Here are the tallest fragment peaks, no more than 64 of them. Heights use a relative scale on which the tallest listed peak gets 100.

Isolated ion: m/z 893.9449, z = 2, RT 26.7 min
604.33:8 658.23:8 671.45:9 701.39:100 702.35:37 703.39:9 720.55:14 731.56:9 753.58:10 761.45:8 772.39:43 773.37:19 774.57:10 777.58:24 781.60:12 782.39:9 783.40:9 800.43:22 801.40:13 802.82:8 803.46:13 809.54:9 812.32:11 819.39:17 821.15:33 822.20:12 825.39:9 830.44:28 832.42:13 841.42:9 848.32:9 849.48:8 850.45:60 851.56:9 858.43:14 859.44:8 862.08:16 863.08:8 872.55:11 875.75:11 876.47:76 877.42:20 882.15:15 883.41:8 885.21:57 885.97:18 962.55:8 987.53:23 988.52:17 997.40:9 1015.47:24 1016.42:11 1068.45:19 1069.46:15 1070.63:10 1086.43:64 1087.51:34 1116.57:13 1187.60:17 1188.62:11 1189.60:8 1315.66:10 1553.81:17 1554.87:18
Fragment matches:
604.33: y5
658.23: y12++
671.45: b7
701.39: y6
702.35: y6 M+1
772.39: y7
773.37: y7 M+1
783.40: b8-NH3
800.43: b8
801.40: b8 M+1
821.15: b16++
885.21: precursor-H2O++
987.53: y9
988.52: y9 M+1
997.40: b10-H2O
1015.47: b10
1016.42: b10 M+1
1068.45: b11-H2O
1086.43: b11
1087.51: b11 M+1
1116.57: y10
1187.60: y11
1188.62: y11 M+1
1315.66: y12
1553.81: b15
1554.87: b15 M+1
Likeliest peptide: TGEALQAESQAPKELSQ
Probability correct: 0.99
Elemental formula: C74H123N21O30; Calculated monoisotopic mass: 1785.8745 Da; Precursor mass error: +0.4 ppm; Bond coverage: 9 of 16; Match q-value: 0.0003; Stretches of unproven order: T1-L5, S9-Q10, K13-L15

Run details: Experimental condition: run type: standard; material: synthetic tryptic peptide pool. Note that the data were acquired on Orbitrap Fusion ETD with CID fragmentation. Expect fragment mass errors of up to 0.5 m/z. The sample consists of synthetic peptides.